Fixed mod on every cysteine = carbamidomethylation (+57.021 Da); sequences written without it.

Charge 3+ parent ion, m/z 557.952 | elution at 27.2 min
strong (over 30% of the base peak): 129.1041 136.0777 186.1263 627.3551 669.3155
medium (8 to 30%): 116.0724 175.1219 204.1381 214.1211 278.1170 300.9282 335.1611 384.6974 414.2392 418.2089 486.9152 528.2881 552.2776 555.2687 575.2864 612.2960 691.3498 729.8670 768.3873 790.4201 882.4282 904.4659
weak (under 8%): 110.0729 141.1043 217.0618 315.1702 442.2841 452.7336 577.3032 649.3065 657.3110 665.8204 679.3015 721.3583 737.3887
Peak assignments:
175.1219  y1
418.2089  y3
555.2687  y4
612.2960  y5
669.3155  y6
335.1611  y6++
768.3873  y7
384.6974  y7++
882.4282  y8
665.8204  y12++
729.8670  y13++
486.9152  y13+++
528.2881  b5
627.3551  b6
790.4201  b7
904.4659  b8
452.7336  b8++
657.3110  y12-NH3++
721.3583  y13-NH3++
552.2776  p-NH3+++
186.1263  internal KG
214.1211  internal NV
278.1170  internal YN
315.1702  internal KGE
414.2392  internal KGEV
110.0729  immonium H
136.0777  immonium Y
Putative peptide: GRKGEVYNVGGHNER (0.90)
Chemical formula: C69H110N26O23 | Calculated monoisotopic mass: 1670.8237 Da | Cleavages seen: 11 of 14 | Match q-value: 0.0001 | Source protein: dTDP-glucose 4,6-dehydratase (rfbB, A0AAW9K6B7) | Position in protein: 233-247 | Precursor neutral mass: 1670.834 Da

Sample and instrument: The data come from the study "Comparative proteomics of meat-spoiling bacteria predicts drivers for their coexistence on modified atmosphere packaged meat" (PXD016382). Proteolysis was carried out with trypsin. The spectra come from Q Exactive HF-X, and fragmentation was by HCD.